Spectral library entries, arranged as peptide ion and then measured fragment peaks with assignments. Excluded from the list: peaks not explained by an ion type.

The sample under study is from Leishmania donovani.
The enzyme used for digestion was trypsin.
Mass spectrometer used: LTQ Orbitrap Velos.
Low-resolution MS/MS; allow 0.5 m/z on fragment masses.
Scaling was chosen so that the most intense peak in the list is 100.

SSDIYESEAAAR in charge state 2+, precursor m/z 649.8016
229.1	4	y2-NH3+
246.1	8	y2+
272.1	7	b3-H2O+
290.2	19	b3+
317.2	10	y3+
375.2	17	a4+
388.2	21	y4+
403.2	16	b4+
517.3	4	y5+
538.3	3	a5+
548.3	4	b5-H2O+
566.2	15	b5+
586.3	3	y6-H2O+
604.3	36	y6+
695.4	6	b6+
715.4	3	y7-H2O+
733.4	52	y7+
896.4	100	y8+
982.4	4	b9+
1009.5	9	y9+
1035.5	7	b10-H2O+
1053.4	11	b10+
1124.6	14	y10+
Estimated confidence: near certain, 99%

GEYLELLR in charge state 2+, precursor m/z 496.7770
157.2	42	y1-H2O+
175.1	57	y1+
187.1	38	b2+
288.2	59	y2+
332.2	9	b3-H2O+
350.1	48	b3+
401.3	38	y3+
463.2	45	b4+
530.3	100	y4+
592.3	17	b5+
643.5	93	y5+
806.5	93	y6+
818.4	40	b7+
Estimated confidence: near certain, 99%

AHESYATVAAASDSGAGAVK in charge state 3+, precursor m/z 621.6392
246.1	24	y2+
317.2	16	y3+
338.1	10	b3+
374.3	27	y4+
445.2	21	y5+
502.4	60	y6+
589.3	41	y7+
704.4	100	y8+
742.4	20	b7-H2O+
791.5	76	y9+
792.4	11	y9+ M+1
841.5	16	b8-H2O+
862.3	29	y10+
933.5	19	y11+
1001.4	13	b10+
1716.6	50	b19+
Estimated confidence: near certain, 99%

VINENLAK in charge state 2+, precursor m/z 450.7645
147.1	2	y1+
185.1	38	a2+
213.2	23	b2+
218.1	2	y2+
327.3	4	b3+
574.3	7	y5+
688.4	100	y6+
737.5	2	b7-NH3+
754.5	2	b7+
801.5	6	y7+
Estimated confidence: near certain, 99%

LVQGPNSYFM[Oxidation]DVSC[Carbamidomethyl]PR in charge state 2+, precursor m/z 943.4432
414.2	11	y3-H2O+
467.2	20	a5+
519.2	85	y4+
591.3	31	b6-H2O+
618.3	23	y5+
733.3	37	y6+
880.4	56	y7+
1027.4	64	y8+
1153.4	10	b10+
1190.4	27	y9+
1349.7	17	b12-H2O+
1367.7	24	b12+
1545.7	100	y13+
1614.7	46	b14+
Estimated confidence: near certain, 99%

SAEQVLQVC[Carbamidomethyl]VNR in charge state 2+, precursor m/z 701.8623
289.0	19	y2+
371.2	30	y3-NH3+
388.2	84	y3+
416.2	18	b4+
498.3	34	b5-NH3+
515.2	91	b5+
548.3	96	y4+
756.3	29	b7+
775.4	93	y6+
855.5	100	b8+
888.5	84	y7+
1015.5	16	b9+
Estimated confidence: near certain, 99%